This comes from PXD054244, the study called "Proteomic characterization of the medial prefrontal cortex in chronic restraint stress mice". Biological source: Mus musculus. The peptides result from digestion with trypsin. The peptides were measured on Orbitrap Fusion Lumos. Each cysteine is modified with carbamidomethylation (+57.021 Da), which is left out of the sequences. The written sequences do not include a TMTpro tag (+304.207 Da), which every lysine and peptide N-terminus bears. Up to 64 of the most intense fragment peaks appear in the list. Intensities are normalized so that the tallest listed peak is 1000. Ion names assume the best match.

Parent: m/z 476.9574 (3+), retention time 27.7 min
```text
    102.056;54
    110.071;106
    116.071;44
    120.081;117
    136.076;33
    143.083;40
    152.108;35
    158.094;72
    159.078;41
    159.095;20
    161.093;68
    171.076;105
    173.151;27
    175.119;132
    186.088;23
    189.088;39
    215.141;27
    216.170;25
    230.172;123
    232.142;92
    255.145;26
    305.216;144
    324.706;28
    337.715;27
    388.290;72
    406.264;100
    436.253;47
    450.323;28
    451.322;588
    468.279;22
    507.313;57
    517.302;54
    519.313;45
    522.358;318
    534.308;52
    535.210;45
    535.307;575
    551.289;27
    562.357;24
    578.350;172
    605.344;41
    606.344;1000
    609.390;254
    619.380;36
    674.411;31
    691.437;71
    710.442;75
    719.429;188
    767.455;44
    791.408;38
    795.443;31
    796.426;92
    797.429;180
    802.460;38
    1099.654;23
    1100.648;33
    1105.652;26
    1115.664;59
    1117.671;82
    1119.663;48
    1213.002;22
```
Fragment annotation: b3 = 606.34, y1 = 451.32, b2 = 535.31, y2 = 522.36, y3 = 609.39, b4 = 719.43, a3 = 578.35, whole tag = 305.22, internal-TS-H2O = 171.08, b1 = 406.26, y4 = 710.44, a4 = 691.44, internal-TS-CO = 161.09, a2 = 507.31, imm(E) = 102.06, internal-SA = 159.08, internal-TS = 189.09, b5-H2O = 802.46, internal-LT = 215.14
Plausible peptides:
- TEALTSAK [0.99]
Molecular formula: C50[13C]14H111N11[15N]4O20
Intensity explained: 64%
Bonds covered: 7 of 7
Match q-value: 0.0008
Stretches of unproven order: none